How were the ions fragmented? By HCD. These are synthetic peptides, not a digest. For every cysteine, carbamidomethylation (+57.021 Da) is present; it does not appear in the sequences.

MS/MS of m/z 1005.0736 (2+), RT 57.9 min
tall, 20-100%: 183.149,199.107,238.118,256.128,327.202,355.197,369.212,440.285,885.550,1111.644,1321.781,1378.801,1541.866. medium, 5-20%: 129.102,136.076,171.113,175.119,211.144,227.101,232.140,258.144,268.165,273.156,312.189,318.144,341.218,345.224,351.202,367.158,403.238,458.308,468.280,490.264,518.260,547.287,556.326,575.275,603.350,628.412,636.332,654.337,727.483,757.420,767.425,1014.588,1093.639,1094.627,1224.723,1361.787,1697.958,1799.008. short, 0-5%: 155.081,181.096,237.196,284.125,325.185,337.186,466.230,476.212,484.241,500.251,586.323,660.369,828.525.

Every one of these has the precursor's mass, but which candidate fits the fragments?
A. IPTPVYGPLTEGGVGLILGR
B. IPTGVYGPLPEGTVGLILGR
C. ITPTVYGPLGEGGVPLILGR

Option B: IPTGVYGPLPEGTVGLILGR.

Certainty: very high, 99%
Interpreted peaks: 175.119 = y1+, 232.140 = y2+, 345.224 = y3+, 458.308 = y4+, 628.412 = y6+, 727.483 = y7+, 828.525 = y8+, 885.550 = y9+, 1014.588 = y10+, 1111.644 = y11+, 556.326 = y11++, 1224.723 = y12+, 1321.781 = y13+, 1378.801 = y14+, 1541.866 = y15+, 1697.958 = y17+, 1799.008 = y18+, 211.144 = b2+, 312.189 = b3+, 369.212 = b4+, 468.280 = b5+, 1093.639 = y11-H2O+, 1094.627 = y11-NH3+, 1361.787 = y14-NH3+, 351.202 = b4-H2O+, 183.149 = a2+, 341.218 = a4+, 440.285 = a5+, 155.081 = int. GP, 171.113 = int. GL, 181.096 = int. PT-H2O, 199.107 = int. PT, 227.101 = int. PE, 238.118 = int. PTG-H2O, 256.128 = int. PTG, 258.144 = int. TGV, 268.165 = int. GPL, 284.125 = int. PEG, 318.144 = int. YGP, 355.197 = int. PTGV, 484.241 = int. PEGTV, 518.260 = int. PTGVY, 136.076 = imm Y